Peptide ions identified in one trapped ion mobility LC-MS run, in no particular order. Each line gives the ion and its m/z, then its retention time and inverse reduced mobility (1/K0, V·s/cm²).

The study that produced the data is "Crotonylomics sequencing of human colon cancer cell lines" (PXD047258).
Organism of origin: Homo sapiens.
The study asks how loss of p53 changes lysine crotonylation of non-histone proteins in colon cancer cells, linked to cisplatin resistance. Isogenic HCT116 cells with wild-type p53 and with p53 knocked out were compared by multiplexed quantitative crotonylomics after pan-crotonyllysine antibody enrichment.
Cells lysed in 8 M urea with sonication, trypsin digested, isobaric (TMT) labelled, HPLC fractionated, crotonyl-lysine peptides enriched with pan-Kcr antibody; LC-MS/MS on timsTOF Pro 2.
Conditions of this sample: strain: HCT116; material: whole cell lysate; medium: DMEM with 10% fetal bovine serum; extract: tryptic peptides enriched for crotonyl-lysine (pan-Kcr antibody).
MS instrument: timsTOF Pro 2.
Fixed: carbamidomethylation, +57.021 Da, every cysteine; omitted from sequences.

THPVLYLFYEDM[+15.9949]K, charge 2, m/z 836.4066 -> 1/K0 1.083, RT 40.2 min
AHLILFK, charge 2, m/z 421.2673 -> 1/K0 0.796, RT 26.7 min
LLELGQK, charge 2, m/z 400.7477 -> 1/K0 0.764, RT 19.8 min
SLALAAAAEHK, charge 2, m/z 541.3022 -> 1/K0 0.923, RT 15.8 min
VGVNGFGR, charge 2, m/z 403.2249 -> 1/K0 0.761, RT 16.5 min
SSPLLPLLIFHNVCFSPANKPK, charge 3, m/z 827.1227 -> 1/K0 1.086, RT 52.2 min
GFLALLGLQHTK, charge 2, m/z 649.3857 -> 1/K0 1.015, RT 46.1 min
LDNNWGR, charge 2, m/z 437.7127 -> 1/K0 0.772, RT 13.3 min
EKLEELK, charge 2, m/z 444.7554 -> 1/K0 0.804, RT 9.1 min
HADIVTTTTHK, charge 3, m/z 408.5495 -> 1/K0 0.738, RT 7.0 min
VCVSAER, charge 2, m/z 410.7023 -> 1/K0 0.769, RT 7.6 min
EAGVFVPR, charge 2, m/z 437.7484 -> 1/K0 0.787, RT 21.5 min
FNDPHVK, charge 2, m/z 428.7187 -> 1/K0 0.802, RT 7.4 min
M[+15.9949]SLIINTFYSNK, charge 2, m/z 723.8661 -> 1/K0 1.022, RT 38.9 min
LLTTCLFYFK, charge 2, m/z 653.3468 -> 1/K0 0.959, RT 50.0 min
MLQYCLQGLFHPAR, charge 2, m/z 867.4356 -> 1/K0 1.129, RT 43.0 min
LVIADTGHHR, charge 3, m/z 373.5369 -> 1/K0 0.716, RT 8.1 min
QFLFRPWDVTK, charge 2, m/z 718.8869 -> 1/K0 1.045, RT 41.7 min
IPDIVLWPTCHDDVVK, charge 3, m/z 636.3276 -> 1/K0 0.880, RT 46.1 min
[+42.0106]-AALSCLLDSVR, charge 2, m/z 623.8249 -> 1/K0 0.965, RT 57.7 min
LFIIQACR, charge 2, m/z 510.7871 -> 1/K0 0.859, RT 31.8 min
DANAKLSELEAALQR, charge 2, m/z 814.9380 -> 1/K0 1.087, RT 38.8 min
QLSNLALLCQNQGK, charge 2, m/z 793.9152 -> 1/K0 1.046, RT 33.0 min
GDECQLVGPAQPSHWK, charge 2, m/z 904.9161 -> 1/K0 1.095, RT 22.4 min
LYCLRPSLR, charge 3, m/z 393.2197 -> 1/K0 0.768, RT 22.9 min
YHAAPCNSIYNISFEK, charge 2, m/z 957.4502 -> 1/K0 1.143, RT 30.6 min
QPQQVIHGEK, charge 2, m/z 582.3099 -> 1/K0 0.927, RT 7.0 min